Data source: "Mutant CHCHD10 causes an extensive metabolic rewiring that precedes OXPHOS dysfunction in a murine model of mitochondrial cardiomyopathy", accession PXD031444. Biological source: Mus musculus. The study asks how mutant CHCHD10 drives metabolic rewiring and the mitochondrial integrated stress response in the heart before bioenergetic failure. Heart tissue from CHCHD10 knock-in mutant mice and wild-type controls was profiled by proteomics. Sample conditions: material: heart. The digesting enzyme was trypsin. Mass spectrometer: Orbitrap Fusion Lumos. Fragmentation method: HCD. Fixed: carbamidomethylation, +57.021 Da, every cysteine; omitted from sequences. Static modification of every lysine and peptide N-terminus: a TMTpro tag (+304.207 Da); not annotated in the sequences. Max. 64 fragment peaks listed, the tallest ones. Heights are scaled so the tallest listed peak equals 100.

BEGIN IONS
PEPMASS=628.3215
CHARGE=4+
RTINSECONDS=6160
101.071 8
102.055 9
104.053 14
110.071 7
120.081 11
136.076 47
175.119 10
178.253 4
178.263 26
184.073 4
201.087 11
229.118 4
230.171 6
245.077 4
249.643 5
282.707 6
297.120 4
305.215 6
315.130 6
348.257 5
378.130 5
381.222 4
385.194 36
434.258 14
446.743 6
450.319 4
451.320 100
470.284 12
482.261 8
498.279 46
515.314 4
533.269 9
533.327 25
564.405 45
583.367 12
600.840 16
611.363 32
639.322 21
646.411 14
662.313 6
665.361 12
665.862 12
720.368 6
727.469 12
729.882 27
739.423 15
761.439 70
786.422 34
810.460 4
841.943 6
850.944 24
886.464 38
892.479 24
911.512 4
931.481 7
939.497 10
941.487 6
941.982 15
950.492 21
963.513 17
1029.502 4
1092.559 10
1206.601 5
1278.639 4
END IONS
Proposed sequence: EVLDMAENAFDDEYLK
Chance of being right: 99%
Modified residues: only the fixed ones; Calculated mass: 2509.2544 Da; Intensity explained: 46%; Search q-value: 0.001; Observed mass: 2509.257 Da; Residues the ladder does not order: A9-E13
Annotation:
102.055,E immonium
104.053,M immonium
120.081,F immonium
136.076,Y immonium
201.087,internal AE
229.118,internal LD
245.077,internal DE
282.707,y2(2+)
297.120,internal AEN-18
305.215,whole tag
315.130,internal AEN
378.130,internal FDD
434.258,b1
451.320,y1
515.314,b2-18
533.327,b2
564.405,y2
646.411,b3
727.469,y3
761.439,b4
892.479,b5
963.513,b6
1092.559,b7
1206.601,b8